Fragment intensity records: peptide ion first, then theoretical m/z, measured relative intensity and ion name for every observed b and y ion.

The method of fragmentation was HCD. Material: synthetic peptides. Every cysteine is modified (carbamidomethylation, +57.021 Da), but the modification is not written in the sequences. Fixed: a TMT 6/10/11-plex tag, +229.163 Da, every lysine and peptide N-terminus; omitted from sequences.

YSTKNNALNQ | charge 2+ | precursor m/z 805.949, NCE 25
	147.076=3 (y1)
	261.119=11 (y2)
	374.203=2 (y3)
	393.234=10 (b1)
	480.266=3 (b2)
	526.811=3 (b5++)
	581.313=3 (b3)
	583.832=11 (b6++)
	619.351=35 (b7++)
	675.893=75 (b8++)
	732.914=100 (b9++)
	938.571=3 (b4)
	1030.584=2 (y7)
	1052.614=2 (b5)
	1131.632=2 (y8)
	1166.657=1 (b6)
	1218.664=7 (y9)
	1237.694=3 (b7)
	1350.778=6 (b8)

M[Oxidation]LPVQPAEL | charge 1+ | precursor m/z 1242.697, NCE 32
	261.145=3 (y2)
	332.182=3 (y3)
	377.206=83 (b1)
	429.234=47 (y4)
	490.290=100 (b2)
	557.293=12 (y5)
	587.342=14 (b3)
	686.411=53 (b4)
	753.414=38 (y7)
	814.469=100 (b5)
	866.498=10 (y8)
	911.522=3 (b6)
	982.559=10 (b7)
	1111.602=13 (b8)

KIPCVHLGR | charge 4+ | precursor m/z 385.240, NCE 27
	175.119=11 (y1)
	232.140=29 (y2)
	241.645=44 (y4++)
	291.180=4 (y5++)
	294.218=11 (b1++)
	345.224=96 (y3)
	350.760=100 (b2++)
	398.579=22 (b6+++)
	399.286=1 (b3++)
	419.721=17 (y7++)
	436.274=3 (b7+++)
	455.281=2 (b8+++)
	476.263=1 (y8++)
	479.301=97 (b4++)
	482.283=50 (y4)
	528.836=56 (b5++)
	581.352=7 (y5)
	597.365=6 (b6++)
	741.382=2 (y6)
	838.435=3 (y7)

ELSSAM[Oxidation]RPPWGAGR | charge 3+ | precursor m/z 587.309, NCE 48
	175.119=61 (y1)
	232.140=9 (y2)
	303.178=10 (y3)
	322.169=14 (y6++)
	359.213=100 (b1)
	360.199=36 (y4)
	370.696=22 (y7++)
	448.746=6 (y8++)
	472.297=52 (b2)
	546.278=38 (y5)
	559.329=49 (b3)
	643.331=60 (y6)
	646.361=51 (b4)
	717.398=43 (b5)
	740.384=96 (y7)

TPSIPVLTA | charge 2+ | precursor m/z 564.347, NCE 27
	191.103=54 (y2)
	304.187=11 (y3)
	331.218=5 (b1)
	500.308=16 (y5)
	515.303=5 (b3)
	628.387=96 (b4)
	824.508=100 (b6)
	937.592=52 (b7)

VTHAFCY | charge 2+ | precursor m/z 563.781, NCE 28
	182.081=2 (y1)
	319.695=87 (b4++)
	329.239=5 (b1)
	342.112=81 (y2)
	393.229=61 (b5++)
	430.286=9 (b2)
	473.244=100 (b6++)
	489.180=13 (y3)
	560.217=2 (y4)
	567.345=36 (b3)
	638.382=58 (b4)
	697.276=1 (y5)
	785.451=52 (b5)
	798.324=1 (y6)
	945.481=1 (b6)

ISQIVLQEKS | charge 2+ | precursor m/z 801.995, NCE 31
	343.254=77 (b1)
	430.286=21 (b2)
	463.308=38 (y2)
	558.345=40 (b3)
	592.350=26 (y3)
	671.429=53 (b4)
	720.409=40 (y4)
	749.474=100 (b9++)
	770.497=60 (b5)
	833.493=51 (y5)
	883.581=32 (b6)
	932.561=45 (y6)
	1011.640=17 (b7)
	1045.646=21 (y7)
	1140.683=17 (b8)
	1173.704=11 (y8)
	1260.736=49 (y9)

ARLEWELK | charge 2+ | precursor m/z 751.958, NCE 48
	301.207=100 (b1)
	350.221=4 (b4++)
	376.276=37 (y1)
	443.261=4 (b5++)
	457.308=48 (b2)
	489.360=20 (y2)
	570.393=9 (b3)
	618.402=7 (y3)
	699.435=22 (b4)
	804.482=4 (y4)
	885.514=4 (b5)
	1014.557=9 (b6)

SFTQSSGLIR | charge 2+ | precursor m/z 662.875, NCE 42
	175.119=100 (y1)
	288.203=8 (y2)
	317.202=33 (b1)
	401.287=3 (y3)
	458.309=5 (y4)
	464.271=22 (b2)
	545.341=6 (y5)
	565.318=24 (b3)
	632.373=10 (y6)
	693.377=19 (b4)
	760.431=6 (y7)
	780.409=9 (b5)
	861.479=5 (y8)
	867.441=8 (b6)
	924.462=26 (b7)
	1008.547=5 (y9)
	1037.547=5 (b8)
	1150.631=5 (b9)

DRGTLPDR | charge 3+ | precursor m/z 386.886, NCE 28
	175.119=100 (y1)
	194.103=12 (y3++)
	250.645=1 (y4++)
	251.153=17 (b2++)
	279.664=3 (b3++)
	290.146=4 (y2)
	330.187=9 (b4++)
	345.197=11 (b1)
	386.729=32 (b5++)
	407.730=17 (y7++)
	435.256=5 (b6++)
	492.769=77 (b7++)
	500.283=15 (y4)
	601.330=5 (y5)
	658.352=12 (y6)
	659.367=5 (b4)
	772.451=2 (b5)

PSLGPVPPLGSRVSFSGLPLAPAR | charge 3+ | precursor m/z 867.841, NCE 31
	175.119=27 (y1)
	343.209=13 (y3)
	414.255=20 (b2)
	527.339=40 (b3)
	584.361=33 (b4)
	624.383=13 (y6)
	694.417=20 (b12++)
	780.482=67 (b6)
	794.488=7 (y8)
	862.994=7 (y17++)
	881.520=7 (y9)
	911.520=47 (y18++)
	933.028=13 (b17++)
	989.570=40 (b18++)
	1009.581=53 (y20++)
	1028.589=7 (y10)
	1038.092=100 (y21++)
	1094.634=53 (y22++)
	1115.621=13 (y11)
	1130.157=53 (b21++)
	1138.150=20 (y23++)
	1214.202=27 (b23++)
	1214.689=40 (y12)

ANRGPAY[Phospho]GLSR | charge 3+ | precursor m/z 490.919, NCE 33
	175.119=100 (y1)
	262.151=36 (y2)
	286.179=97 (b3++)
	314.690=82 (b4++)
	363.216=12 (b5++)
	375.235=8 (y3)
	398.735=12 (b6++)
	415.250=22 (b2)
	422.192=54 (y7++)
	432.257=52 (y4)
	450.702=19 (y8++)
	520.250=24 (b7++)
	548.761=70 (b8++)
	571.351=5 (b3)
	585.774=5 (y10++)
	605.303=64 (b9++)
	648.819=41 (b10++)
	675.286=42 (y5)
	746.323=26 (y6)
	843.376=48 (y7)
	900.398=30 (y8)

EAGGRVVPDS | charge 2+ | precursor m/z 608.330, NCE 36
	221.077=2 (y2)
	318.130=31 (y3)
	350.701=17 (b5++)
	359.213=11 (b1)
	400.235=9 (b6++)
	417.198=2 (y4)
	430.250=3 (b2)
	449.769=21 (b7++)
	487.271=2 (b3)
	498.295=3 (b8++)
	544.293=3 (b4)
	555.809=100 (b9++)
	700.394=1 (b5)
	786.410=2 (y8)
	799.462=2 (b6)
	857.448=7 (y9)
	898.531=3 (b7)

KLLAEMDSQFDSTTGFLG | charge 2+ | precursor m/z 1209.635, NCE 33
	189.123=5 (y2)
	336.192=1 (y3)
	494.261=2 (y5)
	587.428=14 (b1)
	700.512=12 (b2)
	737.921=50 (b9++)
	811.455=25 (b10++)
	813.596=18 (b3)
	868.968=100 (b11++)
	884.633=13 (b4)
	912.484=37 (b12++)
	963.008=18 (b13++)
	1042.043=28 (b15++)
	1115.577=10 (b16++)
	1144.716=6 (b6)
	1172.119=6 (b17++)
	1259.743=26 (b7)
	1346.775=7 (b8)
	1474.834=11 (b9)
	1621.902=3 (b10)
	1736.929=4 (b11)